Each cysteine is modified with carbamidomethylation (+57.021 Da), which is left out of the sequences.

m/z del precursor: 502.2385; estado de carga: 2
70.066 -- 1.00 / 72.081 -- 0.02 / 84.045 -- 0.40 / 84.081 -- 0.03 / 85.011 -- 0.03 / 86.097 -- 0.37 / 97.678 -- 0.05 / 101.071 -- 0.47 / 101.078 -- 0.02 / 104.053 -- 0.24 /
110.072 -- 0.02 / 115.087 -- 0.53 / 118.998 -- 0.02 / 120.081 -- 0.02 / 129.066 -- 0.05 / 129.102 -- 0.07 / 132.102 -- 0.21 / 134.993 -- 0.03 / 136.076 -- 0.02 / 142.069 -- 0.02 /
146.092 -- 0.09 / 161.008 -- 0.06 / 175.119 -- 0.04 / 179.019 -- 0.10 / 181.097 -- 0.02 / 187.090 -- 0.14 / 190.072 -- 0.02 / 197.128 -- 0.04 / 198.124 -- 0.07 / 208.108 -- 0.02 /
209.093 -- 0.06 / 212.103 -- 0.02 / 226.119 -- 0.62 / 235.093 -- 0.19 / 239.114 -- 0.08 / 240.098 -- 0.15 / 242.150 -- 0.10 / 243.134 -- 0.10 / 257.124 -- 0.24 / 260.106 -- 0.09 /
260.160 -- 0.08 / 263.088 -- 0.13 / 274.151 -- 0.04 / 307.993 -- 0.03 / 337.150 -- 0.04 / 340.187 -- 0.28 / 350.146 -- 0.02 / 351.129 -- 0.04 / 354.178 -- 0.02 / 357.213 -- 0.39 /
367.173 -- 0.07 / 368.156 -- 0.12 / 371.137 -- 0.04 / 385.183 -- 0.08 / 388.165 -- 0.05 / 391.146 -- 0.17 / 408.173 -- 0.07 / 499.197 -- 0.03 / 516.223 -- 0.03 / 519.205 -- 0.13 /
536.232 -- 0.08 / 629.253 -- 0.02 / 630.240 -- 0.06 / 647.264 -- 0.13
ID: MMQQQPQL
ID confidence: almost certain, 99%
Molecular formula: C41H70N12O13S2; Theoretical neutral mass: 1002.4627 Da; Precursor error: -0.2 ppm; Protein match: Uncharacterized protein (LtaPh_2409400, A0A640KIQ3); Protein positions: 337-344
Annotation:
70.066 -- 1.00 "immonium P" / 72.081 -- 0.02 "unassigned" / 84.045 -- 0.40 "immonium Q-17" / 84.081 -- 0.03 "unassigned" / 85.011 -- 0.03 "unassigned" / 86.097 -- 0.37 "immonium L/I" / 97.678 -- 0.05 "unassigned" / 101.071 -- 0.47 "immonium Q" / 101.078 -- 0.02 "unassigned" / 104.053 -- 0.24 "immonium M" /
110.072 -- 0.02 "unassigned" / 115.087 -- 0.53 "unassigned" / 118.998 -- 0.02 "unassigned" / 120.081 -- 0.02 "unassigned" / 129.066 -- 0.05 "unassigned" / 129.102 -- 0.07 "unassigned" / 132.102 -- 0.21 "y1" / 134.993 -- 0.03 "unassigned" / 136.076 -- 0.02 "unassigned" / 142.069 -- 0.02 "unassigned" /
146.092 -- 0.09 "unassigned" / 161.008 -- 0.06 "unassigned" / 175.119 -- 0.04 "unassigned" / 179.019 -- 0.10 "unassigned" / 181.097 -- 0.02 "unassigned" / 187.090 -- 0.14 "unassigned" / 190.072 -- 0.02 "unassigned" / 197.128 -- 0.04 "unassigned" / 198.124 -- 0.07 "internal QP-28" / 208.108 -- 0.02 "unassigned" /
209.093 -- 0.06 "unassigned" / 212.103 -- 0.02 "unassigned" / 226.119 -- 0.62 "internal QP" / 235.093 -- 0.19 "a2" / 239.114 -- 0.08 "unassigned" / 240.098 -- 0.15 "unassigned" / 242.150 -- 0.10 "y2-18" / 243.134 -- 0.10 "y2-17" / 257.124 -- 0.24 "internal QQ" / 260.106 -- 0.09 "internal MQ" /
260.160 -- 0.08 "y2" / 263.088 -- 0.13 "b2" / 274.151 -- 0.04 "unassigned" / 307.993 -- 0.03 "unassigned" / 337.150 -- 0.04 "unassigned" / 340.187 -- 0.28 "y3-17" / 350.146 -- 0.02 "unassigned" / 351.129 -- 0.04 "unassigned" / 354.178 -- 0.02 "internal QQP" / 357.213 -- 0.39 "y3" /
367.173 -- 0.07 "unassigned" / 368.156 -- 0.12 "unassigned" / 371.137 -- 0.04 "unassigned" / 385.183 -- 0.08 "internal QQQ" / 388.165 -- 0.05 "internal MQQ" / 391.146 -- 0.17 "b3" / 408.173 -- 0.07 "unassigned" / 499.197 -- 0.03 "unassigned" / 516.223 -- 0.03 "internal MQQQ" / 519.205 -- 0.13 "b4" /
536.232 -- 0.08 "unassigned" / 629.253 -- 0.02 "b5-18" / 630.240 -- 0.06 "b5-17" / 647.264 -- 0.13 "b5"

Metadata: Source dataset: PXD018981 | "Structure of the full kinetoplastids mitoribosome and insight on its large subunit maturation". Species listed for the study: Leishmania tarentolae and Trypanosoma cruzi cruzi. Proteolytic enzyme: trypsin. Measured on Q Exactive (HCD).